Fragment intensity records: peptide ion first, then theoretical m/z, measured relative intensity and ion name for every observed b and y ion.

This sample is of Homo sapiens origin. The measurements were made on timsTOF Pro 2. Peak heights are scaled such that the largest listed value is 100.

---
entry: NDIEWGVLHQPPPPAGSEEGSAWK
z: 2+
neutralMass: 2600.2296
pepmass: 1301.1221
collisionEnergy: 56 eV
Mz: [472.204,548.283,715.305,814.373,893.400,1118.511,1192.575]
i: [100,47,32,41,60,69,35]
ann: ["b4","y5","b6","b7","y8","y11","b10"]

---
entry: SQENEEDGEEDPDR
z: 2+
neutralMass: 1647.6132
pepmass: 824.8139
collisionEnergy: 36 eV
Mz: [345.140,387.199,502.226,588.226,631.268,717.269,760.311,817.332,932.359,1061.402,1190.444,1304.487,1433.530]
i: [51,51,90,75,35,77,37,55,7,45,47,100,63]
ann: ["b3","y3","y4","b5","y5","b6","y6","y7","y8","y9","y10","y11","y12"]

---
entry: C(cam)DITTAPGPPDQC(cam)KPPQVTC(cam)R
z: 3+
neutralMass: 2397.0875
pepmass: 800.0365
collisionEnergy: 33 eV
Mz: [276.065,389.149,436.197,490.197,591.244,662.281,759.334,791.877,820.388,857.430,868.393,868.914,904.433,954.956,1005.480,1062.022]
i: [53,38,71,85,38,50,44,61,78,21,22,67,100,58,41,40]
ann: ["b2","b3","y3","b4","b5","b6","b7","y13 2+","y14 2+","y7","b16 2+","y15 2+","y16 2+","y17 2+","y18 2+","y19 2+"]

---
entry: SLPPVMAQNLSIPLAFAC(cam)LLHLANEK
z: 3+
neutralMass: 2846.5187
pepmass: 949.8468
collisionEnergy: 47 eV
Mz: [390.198,412.735,461.235,469.277,494.297,549.292,574.320,658.345,693.864,696.375,711.378,750.406,798.932,824.433,824.462,855.474,898.990,937.547,938.476,1051.560,1097.577,1168.614,1227.156,1251.677,1275.682,1315.683,1386.720,1499.804,1596.857]
i: [18,23,43,47,24,43,42,100,27,18,40,24,67,38,24,4,26,47,54,44,18,19,30,14,42,21,43,4,24]
ann: ["y3","y7 2+","y4","y8 2+","b5","y9 2+","y5","y11 2+","y12 2+","b7","y6","y13 2+","y14 2+","b8","y7","y15 2+","y16 2+","y8","b9","b10","y9","y10","y22 2+","b12","y23 2+","y11","y12","y13","y14"]